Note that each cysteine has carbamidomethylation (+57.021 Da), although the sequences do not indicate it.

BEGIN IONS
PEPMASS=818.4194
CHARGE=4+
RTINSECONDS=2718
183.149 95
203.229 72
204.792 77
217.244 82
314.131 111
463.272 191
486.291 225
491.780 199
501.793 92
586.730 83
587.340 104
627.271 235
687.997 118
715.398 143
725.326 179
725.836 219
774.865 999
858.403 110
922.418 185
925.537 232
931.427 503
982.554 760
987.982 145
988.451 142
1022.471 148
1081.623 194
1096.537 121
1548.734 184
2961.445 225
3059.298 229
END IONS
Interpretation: [-17.0265]-QGPSHNQQQHQPVVPSELSQVGPIQTPLEK
Assignment confidence: very likely, 90%
Molecular formula: C142H224N42O47
Calculated mass: 3269.6429 Da
Precursor error: +1.7 ppm
Matched intensity: 78%
Backbone bonds with an ion: 12 of 29
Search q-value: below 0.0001
Protein match: Translational repressor ifet-1 (ifet-1, Q20898)
Residues: 692-721
Protein's organism: Caenorhabditis elegans
Measured neutral mass: 3269.648 Da
Order not fixed by the main ion series: Q1-Q11, P12-V13, P15-E17, P23-I24, P27-K30
Explained peaks:
314.13 internal-PSE
463.27 y8++
486.29 y4
491.78 y9++
587.34 y5
627.27 b11++
688.00 b19+++
715.40 y6
725.33 b13++
774.87 b14++
858.40 b16-NH3++
922.42 b17-H2O++
925.54 y8
931.43 b17++
982.55 y9
987.98 b18++
1022.47 b19-H2O++
1081.62 y10
1548.73 b14

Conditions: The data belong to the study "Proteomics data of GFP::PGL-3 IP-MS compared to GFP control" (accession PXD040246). Source species: Caenorhabditis elegans. The sample: material: embryos; treatment: heat stress (26 °C); extract: GFP-Trap immunoprecipitation. Enzymatic digestion was performed using trypsin. Instrument: Orbitrap Exploris 480 (fragmentation by HCD).